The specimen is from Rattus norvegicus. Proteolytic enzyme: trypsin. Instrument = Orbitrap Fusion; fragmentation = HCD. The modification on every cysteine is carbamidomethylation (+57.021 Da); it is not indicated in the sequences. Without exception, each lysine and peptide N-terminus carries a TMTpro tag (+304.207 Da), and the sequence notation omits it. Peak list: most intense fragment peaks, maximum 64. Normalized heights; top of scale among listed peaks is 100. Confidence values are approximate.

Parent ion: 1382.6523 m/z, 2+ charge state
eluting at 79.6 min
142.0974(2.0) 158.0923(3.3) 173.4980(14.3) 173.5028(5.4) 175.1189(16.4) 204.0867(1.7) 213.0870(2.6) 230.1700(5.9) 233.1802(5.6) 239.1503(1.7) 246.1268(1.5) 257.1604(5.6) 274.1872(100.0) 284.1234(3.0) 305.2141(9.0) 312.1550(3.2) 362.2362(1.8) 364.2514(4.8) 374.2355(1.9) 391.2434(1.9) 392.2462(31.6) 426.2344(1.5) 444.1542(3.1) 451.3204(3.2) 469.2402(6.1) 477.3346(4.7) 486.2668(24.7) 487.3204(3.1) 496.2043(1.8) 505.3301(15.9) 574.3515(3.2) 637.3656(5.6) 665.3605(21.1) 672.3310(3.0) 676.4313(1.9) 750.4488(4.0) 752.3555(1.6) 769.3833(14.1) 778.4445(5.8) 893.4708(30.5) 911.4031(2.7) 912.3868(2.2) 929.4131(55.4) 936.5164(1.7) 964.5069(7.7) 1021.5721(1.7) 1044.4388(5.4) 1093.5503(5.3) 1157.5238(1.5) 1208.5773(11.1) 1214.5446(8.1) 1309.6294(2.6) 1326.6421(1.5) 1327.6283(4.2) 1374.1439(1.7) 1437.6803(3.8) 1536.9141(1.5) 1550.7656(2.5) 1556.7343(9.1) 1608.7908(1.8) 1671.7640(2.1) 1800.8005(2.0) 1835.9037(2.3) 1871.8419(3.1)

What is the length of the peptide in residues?
It contains 22 residues.

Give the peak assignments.
y1 = 175.1189; y2 = 274.1872; y4 = 486.2668; y6 = 672.3310; y7 = 769.3833; y8 = 929.4131; y9 = 1044.4388; y10 = 1157.5238; y11 = 1214.5446; y12 = 1327.6283; y14 = 1556.7343; y15 = 1671.7640; y16 = 1800.8005; y17 = 1871.8419; b1 = 392.2462; b2 = 505.3301; b3 = 665.3605; b4 = 778.4445; b5 = 893.4708; b6 = 964.5069; b7 = 1093.5503; b8 = 1208.5773; b9 = 1309.6294; b10 = 1437.6803; b11 = 1550.7656; b14 = 1835.9037; y1-17 = 158.0923; y2-17 = 257.1604; y4-17 = 469.2402; y7-17 = 752.3555; y8-18 = 911.4031; y8-17 = 912.3868; b2-18 = 487.3204; a1 = 364.2514; a2 = 477.3346; a3 = 637.3656; a4 = 750.4488; a6 = 936.5164; parent-17(2+) = 1374.1439; internal-PD = 213.0870; internal-PGE = 284.1234; internal-PDV = 312.1550; internal-CPGE = 444.1542; internal-PGEPD = 496.2043; tag ion = 305.2141

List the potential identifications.
SLCLDAEDTQLGLDCPGEPDVR, firm, 99%